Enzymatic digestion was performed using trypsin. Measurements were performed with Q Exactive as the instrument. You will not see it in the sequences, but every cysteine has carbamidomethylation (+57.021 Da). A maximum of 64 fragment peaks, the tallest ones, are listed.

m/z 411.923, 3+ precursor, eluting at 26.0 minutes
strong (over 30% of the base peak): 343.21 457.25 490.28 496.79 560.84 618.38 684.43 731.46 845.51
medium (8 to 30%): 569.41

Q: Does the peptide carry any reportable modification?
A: No modifications to list.

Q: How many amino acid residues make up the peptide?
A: Residues: 10.

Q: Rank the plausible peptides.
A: IKFNIKFPAR 99%

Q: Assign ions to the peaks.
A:
* 343.21 = y3
* 490.28 = y4
* 496.79 = y8^2
* 560.84 = y9^2
* 618.38 = y5
* 731.46 = y6
* 845.51 = y7

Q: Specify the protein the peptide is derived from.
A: (thale cress) hypothetical protein (At4g28480, A0A178V4Q1), residues 325 to 334.

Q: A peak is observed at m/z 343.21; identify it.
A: The signal at m/z 343.21 corresponds to y3, namely the last 3 residues (PAR), charge 1+.

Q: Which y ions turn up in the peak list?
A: y3, y4, y5, y6, y7, y8 and y9.